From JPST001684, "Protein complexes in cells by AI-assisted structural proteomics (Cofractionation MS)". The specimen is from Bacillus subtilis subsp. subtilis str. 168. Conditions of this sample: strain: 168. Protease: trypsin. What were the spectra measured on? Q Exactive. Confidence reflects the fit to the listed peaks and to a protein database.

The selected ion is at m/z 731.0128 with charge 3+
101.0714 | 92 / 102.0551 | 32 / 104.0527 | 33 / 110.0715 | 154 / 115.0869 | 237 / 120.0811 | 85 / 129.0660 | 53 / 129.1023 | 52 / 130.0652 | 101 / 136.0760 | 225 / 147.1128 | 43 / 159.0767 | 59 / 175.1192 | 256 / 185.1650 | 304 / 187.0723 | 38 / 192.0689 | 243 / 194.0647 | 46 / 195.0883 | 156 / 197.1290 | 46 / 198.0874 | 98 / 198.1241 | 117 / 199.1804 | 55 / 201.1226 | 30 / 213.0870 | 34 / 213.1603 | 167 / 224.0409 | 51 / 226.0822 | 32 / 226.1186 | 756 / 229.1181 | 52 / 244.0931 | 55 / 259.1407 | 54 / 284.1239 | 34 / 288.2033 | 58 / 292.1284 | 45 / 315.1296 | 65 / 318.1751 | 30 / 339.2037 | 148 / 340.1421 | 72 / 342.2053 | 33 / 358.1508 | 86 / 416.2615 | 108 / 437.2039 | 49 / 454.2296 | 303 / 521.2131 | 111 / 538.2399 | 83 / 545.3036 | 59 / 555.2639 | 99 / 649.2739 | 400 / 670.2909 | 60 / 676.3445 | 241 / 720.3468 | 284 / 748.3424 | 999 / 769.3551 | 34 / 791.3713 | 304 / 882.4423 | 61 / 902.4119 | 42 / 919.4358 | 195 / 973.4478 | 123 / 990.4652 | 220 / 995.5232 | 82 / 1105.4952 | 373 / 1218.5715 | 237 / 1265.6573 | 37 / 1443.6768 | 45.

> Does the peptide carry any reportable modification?
No, none to report.

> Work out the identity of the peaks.
175.12: y1 +R, 288.20: y2 +L, 416.26: y3 +Q, 545.30: y4 +E, 676.34: y5 +M, 791.37: y6 +D, 919.44: y7 +Q, 990.47: y8 +A, 1105.50: y9 +D, 1218.57: y10 +L, 1443.68: y12 +PQ, 195.09: b2 +HG, 358.15: b3 +Y, 521.21: b4 +Y, 649.27: b5 +Q, 748.34: b6 +V, 973.45: b8 +PQ, 902.41: y7-NH3, 340.14: b3-H2O, 720.35: a6, 159.08: internal-DA-CO, 187.07: internal-DA, 197.13: internal-VP, 198.12: internal-PQ-CO, 201.12: internal-LD-CO, 226.12: internal-PQ, 229.12: internal-LD, 244.09: internal-QD, 292.13: internal-YQ, 315.13: internal-DAQ, 339.20: internal-PQL, 454.23: internal-PQLD, 101.07: imm(Q), 102.06: imm(E), 104.05: imm(M), 110.07: imm(H), 136.08: imm(Y)

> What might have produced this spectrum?
HGYYQVPQLDAQDMEQLR
Confidence: very high, 99%

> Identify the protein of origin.
Spore coat protein F-like protein YhcQ (yhcQ, P54601), residues 177 to 194.

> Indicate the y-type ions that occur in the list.
y1, y2, y3, y4, y5, y6, y7, y8, y9, y10 and y12.

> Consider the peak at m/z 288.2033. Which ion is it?
The ion y2 accounts for m/z 288.2033: the last 2 residues (LR), charge 1+.